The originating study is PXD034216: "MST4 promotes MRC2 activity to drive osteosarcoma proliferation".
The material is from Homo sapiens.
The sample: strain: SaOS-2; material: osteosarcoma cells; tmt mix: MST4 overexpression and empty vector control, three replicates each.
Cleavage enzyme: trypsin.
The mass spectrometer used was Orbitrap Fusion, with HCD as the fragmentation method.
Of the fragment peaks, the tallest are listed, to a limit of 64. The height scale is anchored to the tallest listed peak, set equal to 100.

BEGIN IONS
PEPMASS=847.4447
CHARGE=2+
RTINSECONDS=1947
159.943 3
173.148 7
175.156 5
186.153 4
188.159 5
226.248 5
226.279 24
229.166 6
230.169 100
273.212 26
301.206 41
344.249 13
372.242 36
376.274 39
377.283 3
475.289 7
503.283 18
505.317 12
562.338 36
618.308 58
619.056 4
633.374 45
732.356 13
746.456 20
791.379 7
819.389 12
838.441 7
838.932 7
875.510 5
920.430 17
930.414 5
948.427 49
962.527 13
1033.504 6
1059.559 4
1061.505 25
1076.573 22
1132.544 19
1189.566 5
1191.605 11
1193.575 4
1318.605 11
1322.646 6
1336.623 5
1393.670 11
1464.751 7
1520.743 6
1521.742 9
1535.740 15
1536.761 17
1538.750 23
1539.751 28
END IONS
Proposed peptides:
1. (+229.16)-AAMDNSEIAGEK(+229.16) (99%)
Modifications: a TMT 6/10/11-plex tag on the N-terminus and a TMT 6/10/11-plex tag on K12; Theoretical neutral mass: 1692.8758 Da; Precursor mass error: -0.6 ppm; Explained intensity: 78%; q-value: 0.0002; Precursor neutral mass: 1692.875 Da
Explained peaks: 230.169 is intact tag, 618.308 is b4, 948.427 is b7, 633.374 is y4, 301.206 is b1, 376.274 is y1, 562.338 is y3, 372.242 is b2, 273.212 is a1, 1061.505 is b8, 1076.573 is y8, 746.456 is y5, 1132.544 is b9, 503.283 is b3, 920.430 is a7, 962.527 is y7, 344.249 is a2, 732.356 is b5, 505.317 is y2, 819.389 is b6, 1318.605 is b11, 1393.670 is y11, 1191.605 is y9, 838.441 is precursor-H2O++, 838.932 is precursor-NH3++, 475.289 is a3, 1322.646 is y10, 930.414 is b7-H2O, 1189.566 is b10, 1059.559 is y8-NH3